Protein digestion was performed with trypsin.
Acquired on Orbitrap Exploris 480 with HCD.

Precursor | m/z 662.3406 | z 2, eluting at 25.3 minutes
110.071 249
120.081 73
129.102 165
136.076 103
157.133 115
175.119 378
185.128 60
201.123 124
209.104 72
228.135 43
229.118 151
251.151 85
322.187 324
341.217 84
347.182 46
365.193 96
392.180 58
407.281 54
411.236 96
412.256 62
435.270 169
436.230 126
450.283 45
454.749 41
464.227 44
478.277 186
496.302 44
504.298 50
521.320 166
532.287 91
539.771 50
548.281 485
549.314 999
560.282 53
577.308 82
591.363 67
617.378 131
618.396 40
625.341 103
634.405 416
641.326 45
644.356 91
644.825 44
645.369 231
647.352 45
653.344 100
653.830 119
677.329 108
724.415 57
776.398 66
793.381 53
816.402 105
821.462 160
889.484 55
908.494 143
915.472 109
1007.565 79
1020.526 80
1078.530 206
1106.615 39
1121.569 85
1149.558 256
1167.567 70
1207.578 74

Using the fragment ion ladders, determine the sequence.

The precursor appears at m/z 662.3406 with charge 2+; its neutral mass is 1322.667 Da.

Stepping through the y ions from the C-terminus, beginning from water plus a proton (19.018):
y1 175.119: +156.101 = R
y(n) 548.281: +373.162 = unidentified residues
y(n) 677.329: +129.048 = E
Subtract the last y ion from the whole peptide (MH+): 646.34 = unidentified residues

Series: b; read from: N-terminus; start: a proton (1.007):
b2 229.118: +228.111 = a gap that fits D + L/I, or E + V, or M + P (order open)
b3 392.180: +163.062 = Y
b5 647.352: +255.172 = a gap that fits R + V (order open)
b6 776.398: +129.046 = E
b7 889.484: +113.086 = L/I
b8 1020.526: +131.042 = M
b9 1149.558: +129.032 = E
Step from the last b ion to MH+ less water: 156.11 = R

Partial sequence: [gap 228.111]Y[gap 255.172]ELMER. L stands for leucine or isoleucine, which have the same mass.

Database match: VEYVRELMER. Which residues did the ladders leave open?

228.111: VE, 228.111 by calculation
255.172: VR, 255.170 by calculation
The peptide's calculated mass is 1322.665 Da.

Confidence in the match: 99%
Peak identities: 136.076 is Imm-Y, 175.119 is y1, 201.123 is a2, 229.118 is b2, 392.180 is b3, 436.230 is b7-H2O²⁺, 539.771 is y8-NH3²⁺, 548.281 is y4, 647.352 is b5, 653.344 is prec-H2O²⁺, 653.830 is prec-NH3²⁺, 677.329 is y5, 776.398 is b6, 816.402 is y6-NH3, 889.484 is b7, 915.472 is y7-NH3, 1020.526 is b8, 1078.530 is y8-NH3, 1121.569 is a9, 1149.558 is b9, 1207.578 is y9-NH3